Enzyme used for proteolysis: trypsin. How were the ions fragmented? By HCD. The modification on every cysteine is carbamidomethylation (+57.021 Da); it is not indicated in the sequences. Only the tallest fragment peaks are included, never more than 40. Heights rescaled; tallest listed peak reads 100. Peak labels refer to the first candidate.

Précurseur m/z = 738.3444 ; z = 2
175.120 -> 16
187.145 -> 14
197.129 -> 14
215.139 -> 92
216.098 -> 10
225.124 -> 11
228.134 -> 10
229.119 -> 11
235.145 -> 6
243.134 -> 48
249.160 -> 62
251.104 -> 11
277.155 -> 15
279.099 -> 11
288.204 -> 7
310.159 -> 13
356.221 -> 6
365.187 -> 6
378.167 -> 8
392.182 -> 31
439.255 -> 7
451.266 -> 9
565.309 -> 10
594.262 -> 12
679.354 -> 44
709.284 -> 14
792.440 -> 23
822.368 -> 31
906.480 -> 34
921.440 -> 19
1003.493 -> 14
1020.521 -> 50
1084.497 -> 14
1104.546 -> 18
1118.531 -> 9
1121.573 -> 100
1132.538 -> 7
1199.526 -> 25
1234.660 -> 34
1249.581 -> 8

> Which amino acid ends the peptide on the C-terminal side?
K (lysine).

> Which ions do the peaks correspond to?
{"365.187": "y_3 +SMK", "594.262": "y_5 +ND", "709.284": "y_6 +D", "822.368": "y_7 +L", "921.440": "y_8 +V", "1084.497": "y_9 +Y", "1199.526": "y_10 +D", "277.155": "b_2 +YL", "392.182": "b_3 +D", "249.160": "a_2", "378.167": "internal DYV"}

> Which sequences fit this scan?
- YLDYVLDNDSMK (99%)
Probable co-eluting peptide: EIITNNINNYIR (2+), giving y_1 175.120, b_2 243.134, y_2 288.204, b_3 356.221, y_3 451.266, y_4 565.309, y_5 679.354, y_6 792.440, y_7 906.480, y_8 1020.521, y_9 1121.573, y_10 1234.660